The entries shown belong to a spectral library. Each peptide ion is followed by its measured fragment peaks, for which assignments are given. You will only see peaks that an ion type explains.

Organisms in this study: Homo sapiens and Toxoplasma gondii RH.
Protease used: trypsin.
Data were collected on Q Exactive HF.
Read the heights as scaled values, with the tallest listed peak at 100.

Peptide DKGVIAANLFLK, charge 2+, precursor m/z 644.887
129.103	12 (y1-18)
226.119	11 (b2-18)
244.129	7 (b2)
301.151	7 (b3)
370.210	7 (IAAN internal)
372.226	13 (a4)
382.208	7 (b4-18)
400.220	12 (b4)
407.266	14 (y3)
520.351	7 (y4)
634.395	12 (y5)
705.431	16 (y6)
769.423	17 (b8)
776.470	61 (y7)
889.553	100 (y8)
988.618	21 (y9)
1045.641	92 (y10)
Posterior probability: 99%

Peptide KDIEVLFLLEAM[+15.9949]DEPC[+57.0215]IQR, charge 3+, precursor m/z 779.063
120.081	4 (immonium F)
175.119	4 (y1)
303.178	4 (y2)
567.311	4 (b5-18)
576.289	5 (y4)
585.324	8 (b5)
673.346	100 (y5)
698.411	17 (b6)
784.370	15 (y6-18)
802.391	34 (y6)
845.480	45 (b7)
917.417	70 (y7)
958.567	60 (b8)
1000.452	42 (y8-64)
1064.456	24 (y8)
1135.486	21 (y9)
Posterior probability: 99%